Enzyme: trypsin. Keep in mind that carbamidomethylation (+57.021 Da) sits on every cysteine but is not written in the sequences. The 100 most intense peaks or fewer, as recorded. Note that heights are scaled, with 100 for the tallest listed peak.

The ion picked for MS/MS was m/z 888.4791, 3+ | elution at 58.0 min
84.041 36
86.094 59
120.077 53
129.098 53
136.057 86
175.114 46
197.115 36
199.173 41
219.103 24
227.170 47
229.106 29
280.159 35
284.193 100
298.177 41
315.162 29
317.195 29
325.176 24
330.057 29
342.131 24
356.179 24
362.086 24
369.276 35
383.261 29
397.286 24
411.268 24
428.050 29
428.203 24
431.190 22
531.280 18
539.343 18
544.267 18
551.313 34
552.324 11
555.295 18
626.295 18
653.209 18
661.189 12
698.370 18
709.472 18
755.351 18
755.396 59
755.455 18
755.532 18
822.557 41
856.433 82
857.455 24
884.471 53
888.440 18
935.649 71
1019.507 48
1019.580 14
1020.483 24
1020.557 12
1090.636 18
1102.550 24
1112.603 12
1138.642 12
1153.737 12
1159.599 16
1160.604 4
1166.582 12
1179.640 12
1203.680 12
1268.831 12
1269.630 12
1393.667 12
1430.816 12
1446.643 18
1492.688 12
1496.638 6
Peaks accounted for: 284.193: b3; 856.433: y8; 935.649: b9; 755.396: y7; 86.094: imm L/I; 1019.507: y9; 227.170: b2; 175.114: y1; 199.173: a2; 298.177: internal PTV; 822.557: b8; 551.313: y5; 317.195: y3; 411.268: internal PTVI; 397.286: b4; 1102.550: y10-CH4SO; 698.370: y6; 1153.737: b11; 1166.582: y10; 1492.688: y13-H2O; 552.324: y5 M+1
Peptide candidates:
1. ILGLKPTVIFADQTM(ox)YTGFAYAAR	firm
Modified residues: oxidation on M15; Backbone bonds with an ion: 14 of 23; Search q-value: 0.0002; Neutral mass: 2662.415 Da